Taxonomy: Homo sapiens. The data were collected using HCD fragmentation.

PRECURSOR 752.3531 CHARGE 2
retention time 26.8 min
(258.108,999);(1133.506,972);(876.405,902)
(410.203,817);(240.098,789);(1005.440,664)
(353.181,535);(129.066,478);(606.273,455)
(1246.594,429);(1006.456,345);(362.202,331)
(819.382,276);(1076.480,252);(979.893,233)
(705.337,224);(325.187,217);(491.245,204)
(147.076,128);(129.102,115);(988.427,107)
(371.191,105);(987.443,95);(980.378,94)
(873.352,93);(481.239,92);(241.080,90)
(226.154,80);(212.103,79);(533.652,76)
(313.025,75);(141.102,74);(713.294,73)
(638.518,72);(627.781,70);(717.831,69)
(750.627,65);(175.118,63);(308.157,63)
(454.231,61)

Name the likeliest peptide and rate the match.
- EQLGAEGNVDESQK (confidence 99%)

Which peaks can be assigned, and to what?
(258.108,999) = b2+;(1133.506,972) = y11+;(876.405,902) = y8+
(410.203,817) = n/a;(240.098,789) = b2-H2O+;(1005.440,664) = y9+
(353.181,535) = b3-H2O+;(129.066,478) = int. GA;(606.273,455) = y5+
(1246.594,429) = y12+;(1006.456,345) = n/a;(362.202,331) = y3+
(819.382,276) = y7+;(1076.480,252) = y10+;(979.893,233) = n/a
(705.337,224) = y6+;(325.187,217) = n/a;(491.245,204) = y4+
(147.076,128) = n/a;(129.102,115) = y1-H2O+;(988.427,107) = y9-NH3+
(371.191,105) = b3+;(987.443,95) = y9-H2O+;(980.378,94) = n/a
(873.352,93) = n/a;(481.239,92) = b5-H2O+;(241.080,90) = b2-NH3+
(226.154,80) = n/a;(212.103,79) = n/a;(533.652,76) = n/a
(313.025,75) = n/a;(141.102,74) = n/a;(713.294,73) = n/a
(638.518,72) = n/a;(627.781,70) = n/a;(717.831,69) = n/a
(750.627,65) = n/a;(175.118,63) = n/a;(308.157,63) = n/a
(454.231,61) = n/a